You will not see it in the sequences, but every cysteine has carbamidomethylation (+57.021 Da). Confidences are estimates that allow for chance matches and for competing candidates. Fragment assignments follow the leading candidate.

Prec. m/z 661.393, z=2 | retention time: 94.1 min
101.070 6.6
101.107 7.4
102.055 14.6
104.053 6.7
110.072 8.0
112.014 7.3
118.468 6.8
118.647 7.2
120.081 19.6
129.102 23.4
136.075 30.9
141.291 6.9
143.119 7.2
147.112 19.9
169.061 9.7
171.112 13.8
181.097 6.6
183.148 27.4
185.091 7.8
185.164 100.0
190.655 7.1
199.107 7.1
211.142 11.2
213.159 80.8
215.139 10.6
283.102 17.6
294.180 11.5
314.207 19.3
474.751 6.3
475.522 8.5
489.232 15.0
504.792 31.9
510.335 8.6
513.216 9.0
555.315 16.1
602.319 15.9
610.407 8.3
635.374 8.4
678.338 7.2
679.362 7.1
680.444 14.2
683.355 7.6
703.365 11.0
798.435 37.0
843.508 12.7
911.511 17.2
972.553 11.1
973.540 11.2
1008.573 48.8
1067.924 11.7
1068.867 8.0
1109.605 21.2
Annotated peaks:
| m/z | ion |
|---|---|
| 147.112 | y1 +K |
| 294.180 | y2 +F |
| 635.374 | y5 +DII |
| 798.435 | y6 +Y |
| 911.511 | y7 +I |
| 1008.573 | y8 +P |
| 504.792 | y8++ |
| 555.315 | y9++ +T |
| 213.159 | b2 +VI |
| 314.207 | b3 +T |
| 129.102 | y1-H2O |
| 185.164 | a2 |
| 171.112 | int. TP-CO |
| 181.097 | int. TP-H2O |
| 183.148 | int. PI-CO |
| 199.107 | int. TP |
| 211.142 | int. PI |
| 215.139 | int. IT |
| 489.232 | int. PIYD |
| 602.319 | int. PIYDI |
| 101.107 | imm. K |
| 120.081 | imm. F |
| 136.075 | imm. Y |
Ranking:
* VITPIYDIIFK	almost certain
Chemical formula: C66H104N12O16; Share of listed intensity explained: 68%; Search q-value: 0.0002; Protein: 1,3-beta-glucan synthase (Mp_3g24830, A0AAF6B4H1); Residues: 469-479; Precursor neutral mass: 1320.771 Da; Residues the ladder does not order: V1-I2, D7-I9

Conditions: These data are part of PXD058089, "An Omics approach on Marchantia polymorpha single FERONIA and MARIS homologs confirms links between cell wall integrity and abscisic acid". This one is from Marchantia polymorpha. Sample conditions: run type: fraction series; material: thallus with rhizoids; pooled conditions: Tak-1, Tak-2, Mpfer-1, Mpmri-1; extract: strong cation exchange fractionation; fraction: SCX fraction 8. Digestion protease: trypsin. Spectra from Q Exactive Plus, fragmentation method HCD.